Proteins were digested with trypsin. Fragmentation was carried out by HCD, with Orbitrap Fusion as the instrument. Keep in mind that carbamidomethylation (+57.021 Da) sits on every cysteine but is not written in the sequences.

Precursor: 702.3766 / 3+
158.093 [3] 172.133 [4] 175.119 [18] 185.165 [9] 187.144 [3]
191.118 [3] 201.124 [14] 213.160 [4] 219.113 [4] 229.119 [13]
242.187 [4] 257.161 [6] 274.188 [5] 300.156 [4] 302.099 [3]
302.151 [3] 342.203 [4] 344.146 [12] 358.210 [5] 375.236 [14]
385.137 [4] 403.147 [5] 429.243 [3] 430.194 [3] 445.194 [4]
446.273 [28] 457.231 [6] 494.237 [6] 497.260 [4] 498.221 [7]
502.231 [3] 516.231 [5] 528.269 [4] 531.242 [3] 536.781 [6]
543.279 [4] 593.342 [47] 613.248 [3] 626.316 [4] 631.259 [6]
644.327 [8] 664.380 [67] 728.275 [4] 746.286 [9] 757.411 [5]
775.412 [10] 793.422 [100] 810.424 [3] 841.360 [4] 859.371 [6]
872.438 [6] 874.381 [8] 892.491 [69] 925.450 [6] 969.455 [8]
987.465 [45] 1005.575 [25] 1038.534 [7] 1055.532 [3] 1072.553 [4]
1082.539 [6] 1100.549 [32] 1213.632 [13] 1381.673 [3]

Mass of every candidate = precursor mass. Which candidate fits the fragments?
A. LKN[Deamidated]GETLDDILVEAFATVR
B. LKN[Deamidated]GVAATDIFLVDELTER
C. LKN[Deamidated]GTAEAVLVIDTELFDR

LKN[Deamidated]GETLDDILVEAFATVR, choice A. Matched b and y ion counts: 18 for A, 2 for B and 3 for C.

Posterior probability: 0.95
Fragment ions: y7 (793.422), y8 (892.491), y6 (664.380), y5 (593.342), b9 (987.465), b10 (1100.549), y4 (446.273), y9 (1005.575), y1 (175.119), int TV (201.124), y3 (375.236), int LD (229.119), b11 (1213.632), int LDD (344.146), y7-H2O (775.412), int LV-CO (185.165), b9-H2O (969.455), b6 (644.327), b9 2+ (494.237), b10-H2O (1082.539), b8 (872.438), y2-NH3 (257.161), int LDDI (457.231), b7 (757.411), y2 (274.188), int N[Deamidated]GET (403.147), y3-NH3 (358.210), a10 (1072.553), b2 (242.187), int LV (213.160), int TLDD (445.194), int VEA (300.156), b5 (543.279), int DIL (342.203), int AF (219.113), b6-H2O (626.316), int KN[Deamidated]GE (430.194), int AF-CO (191.118), y4-NH3 (429.243), int N[Deamidated]GE (302.099), y1-NH3 (158.093)